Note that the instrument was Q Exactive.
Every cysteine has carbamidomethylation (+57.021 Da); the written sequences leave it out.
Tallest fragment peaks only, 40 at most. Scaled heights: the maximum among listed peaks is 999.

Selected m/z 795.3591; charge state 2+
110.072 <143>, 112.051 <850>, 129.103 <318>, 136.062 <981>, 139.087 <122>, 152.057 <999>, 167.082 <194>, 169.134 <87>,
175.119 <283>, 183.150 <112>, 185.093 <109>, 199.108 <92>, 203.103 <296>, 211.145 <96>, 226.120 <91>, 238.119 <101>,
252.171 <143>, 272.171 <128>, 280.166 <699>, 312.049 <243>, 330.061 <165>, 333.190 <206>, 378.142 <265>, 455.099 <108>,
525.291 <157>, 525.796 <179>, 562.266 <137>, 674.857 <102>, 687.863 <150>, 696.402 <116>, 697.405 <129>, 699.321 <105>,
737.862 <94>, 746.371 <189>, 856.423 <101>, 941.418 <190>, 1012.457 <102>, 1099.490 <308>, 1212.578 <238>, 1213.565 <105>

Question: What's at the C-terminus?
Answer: R (arginine).

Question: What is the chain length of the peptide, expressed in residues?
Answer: 16 residues in total.

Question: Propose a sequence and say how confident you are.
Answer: S[Phospho]PILSAGGQHGGDSAR - 99%

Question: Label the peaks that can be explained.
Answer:
110.072: H immonium
167.082: b(2)-H3PO4
175.119: y(1)
280.166: b(3)-H3PO4
333.190: y(3)
378.142: b(3)
562.266: y(6)
699.321: y(7)
746.371: p-H3PO4^2
941.418: y(10)
1012.457: y(11)
1099.490: y(12)
1212.578: y(13)
1213.565: y(13)+i

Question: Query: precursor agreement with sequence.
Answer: Theoretical m/z = 795.3570, thus error = +2.6 ppm.

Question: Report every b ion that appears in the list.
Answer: b3.

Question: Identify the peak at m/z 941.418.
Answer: What appears at m/z 941.418 is y(10), namely the last 10 residues (GGQHGGDSAR), charge 1+.